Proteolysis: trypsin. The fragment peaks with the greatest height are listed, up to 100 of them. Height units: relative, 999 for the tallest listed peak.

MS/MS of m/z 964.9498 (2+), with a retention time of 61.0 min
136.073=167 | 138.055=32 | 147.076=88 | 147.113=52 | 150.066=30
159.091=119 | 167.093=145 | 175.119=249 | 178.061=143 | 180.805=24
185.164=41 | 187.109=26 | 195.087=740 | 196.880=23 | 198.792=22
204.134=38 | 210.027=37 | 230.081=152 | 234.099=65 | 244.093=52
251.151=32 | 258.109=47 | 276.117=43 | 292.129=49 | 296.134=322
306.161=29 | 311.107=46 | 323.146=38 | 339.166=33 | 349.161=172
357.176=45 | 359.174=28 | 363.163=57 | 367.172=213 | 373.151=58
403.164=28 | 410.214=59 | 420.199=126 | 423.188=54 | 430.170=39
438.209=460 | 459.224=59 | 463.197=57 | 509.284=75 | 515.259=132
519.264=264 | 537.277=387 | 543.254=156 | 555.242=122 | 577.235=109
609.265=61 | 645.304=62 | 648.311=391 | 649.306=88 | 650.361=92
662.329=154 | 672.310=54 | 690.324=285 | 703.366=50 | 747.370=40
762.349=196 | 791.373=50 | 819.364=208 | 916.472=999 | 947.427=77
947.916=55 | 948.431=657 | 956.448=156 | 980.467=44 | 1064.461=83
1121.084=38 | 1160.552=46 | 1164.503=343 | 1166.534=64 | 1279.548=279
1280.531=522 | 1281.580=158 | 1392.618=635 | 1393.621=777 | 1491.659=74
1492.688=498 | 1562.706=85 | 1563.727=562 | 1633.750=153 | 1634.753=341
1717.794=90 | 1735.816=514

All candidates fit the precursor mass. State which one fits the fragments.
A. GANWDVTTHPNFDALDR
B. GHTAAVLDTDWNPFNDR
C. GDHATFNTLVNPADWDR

Answer: B
The b and y ions that match come to 1 for A, 16 for B and 1 for C.

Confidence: 99%
Ions assigned: 159.091 (imm W), 167.093 (a2), 175.119 (y1), 195.087 (b2), 296.134 (b3), 349.161 (b4-H2O), 367.172 (b4), 403.164 (internal-TDW), 410.214 (a5), 420.199 (b5-H2O), 438.209 (b5), 509.284 (a6), 519.264 (b6-H2O), 537.277 (b6), 648.311 (y5), 650.361 (b7), 747.370 (b8-H2O), 762.349 (y6), 948.431 (y7), 956.448 (p-NH3++), 1164.503 (y9), 1279.548 (y10), 1281.580 (b12), 1392.618 (y11), 1393.621 (y11 isotope), 1562.706 (y13), 1633.750 (y14), 1717.794 (y15-NH3)